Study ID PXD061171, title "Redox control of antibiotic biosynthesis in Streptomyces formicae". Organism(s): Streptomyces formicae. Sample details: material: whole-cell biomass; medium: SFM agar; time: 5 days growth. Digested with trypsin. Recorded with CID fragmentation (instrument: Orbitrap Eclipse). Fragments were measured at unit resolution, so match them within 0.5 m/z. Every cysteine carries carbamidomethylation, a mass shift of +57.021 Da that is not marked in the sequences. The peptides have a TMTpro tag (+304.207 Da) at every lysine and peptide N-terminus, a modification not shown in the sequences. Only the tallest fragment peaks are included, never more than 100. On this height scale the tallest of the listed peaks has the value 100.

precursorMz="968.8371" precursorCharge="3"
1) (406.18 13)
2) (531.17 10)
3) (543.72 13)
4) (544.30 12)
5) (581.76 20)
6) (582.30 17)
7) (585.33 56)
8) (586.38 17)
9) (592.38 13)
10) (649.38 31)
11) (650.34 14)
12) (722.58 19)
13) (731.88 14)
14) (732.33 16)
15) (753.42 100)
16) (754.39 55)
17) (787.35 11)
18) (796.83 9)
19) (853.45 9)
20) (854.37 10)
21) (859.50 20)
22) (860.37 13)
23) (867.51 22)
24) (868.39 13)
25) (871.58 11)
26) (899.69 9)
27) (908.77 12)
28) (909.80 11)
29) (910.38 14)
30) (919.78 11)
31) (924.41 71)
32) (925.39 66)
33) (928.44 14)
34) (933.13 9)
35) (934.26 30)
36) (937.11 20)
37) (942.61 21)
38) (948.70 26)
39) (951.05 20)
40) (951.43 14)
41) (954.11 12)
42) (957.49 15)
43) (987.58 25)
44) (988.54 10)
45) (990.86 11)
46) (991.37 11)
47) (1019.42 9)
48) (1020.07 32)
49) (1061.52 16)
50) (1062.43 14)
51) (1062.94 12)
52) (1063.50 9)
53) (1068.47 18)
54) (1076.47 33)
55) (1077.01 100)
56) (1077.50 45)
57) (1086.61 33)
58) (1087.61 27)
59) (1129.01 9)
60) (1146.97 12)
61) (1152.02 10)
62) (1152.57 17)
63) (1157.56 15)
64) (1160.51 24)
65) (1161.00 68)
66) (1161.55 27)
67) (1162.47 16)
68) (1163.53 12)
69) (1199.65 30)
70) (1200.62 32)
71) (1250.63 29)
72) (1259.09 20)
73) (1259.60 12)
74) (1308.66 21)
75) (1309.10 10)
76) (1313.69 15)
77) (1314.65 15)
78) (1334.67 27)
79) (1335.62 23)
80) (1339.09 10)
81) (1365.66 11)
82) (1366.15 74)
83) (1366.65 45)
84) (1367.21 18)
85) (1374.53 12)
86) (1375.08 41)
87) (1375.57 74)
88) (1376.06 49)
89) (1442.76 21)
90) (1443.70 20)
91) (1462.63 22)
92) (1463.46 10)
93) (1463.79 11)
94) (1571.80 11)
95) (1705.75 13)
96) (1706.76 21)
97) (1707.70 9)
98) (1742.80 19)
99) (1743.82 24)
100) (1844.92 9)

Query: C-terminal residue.
R, that is, arginine.

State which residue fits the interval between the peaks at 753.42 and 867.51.
Gap of 114.09 observed, consistent with residue mass 114.04 for asparagine (N).

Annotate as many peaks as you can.
585.33 -> y5 | 753.42 -> y7 | 867.51 -> y8 | 924.41 -> y9 | 1061.52 -> y10 | 581.76 -> y11^2 | 1334.67 -> y13 | 1462.63 -> y15 | 732.33 -> y15^2 | 796.83 -> y16^2 | 1705.75 -> y17 | 853.45 -> y17^2 | 910.38 -> y18^2 | 1157.56 -> y23^2 | 406.18 -> b1 | 592.38 -> b2 | 649.38 -> b3 | 859.50 -> b5 | 987.58 -> b6 | 1086.61 -> b7 | 1199.65 -> b8 | 1313.69 -> b9 | 1442.76 -> b10 | 1742.80 -> b14 | 1019.42 -> b17^2 | 1077.01 -> b18^2 | 1161.00 -> b20^2 | 1259.09 -> b22^2 | 1308.66 -> b23^2 | 1366.15 -> b24^2 | 586.38 -> y5 isotope | 650.34 -> b3 isotope | 754.39 -> y7 isotope | 860.37 -> b5 isotope | 868.39 -> y8 isotope | 988.54 -> b6 isotope | 1087.61 -> b7 isotope | 1314.65 -> b9 isotope | 1335.62 -> y13 isotope | 1443.70 -> b10 isotope | 1463.46 -> y15 isotope | 1743.82 -> b14 isotope

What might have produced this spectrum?
1) TWGPLQVINEGAGDTHGNPAPVVDR	confident

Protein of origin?
exo-alpha-sialidase (KY5_6912c, A0A291QJD6), residues 101 to 125.

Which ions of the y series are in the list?
y5, y7, y8, y9, y10, y11, y13, y15, y16, y17, y18 and y23.

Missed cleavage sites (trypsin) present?
None present.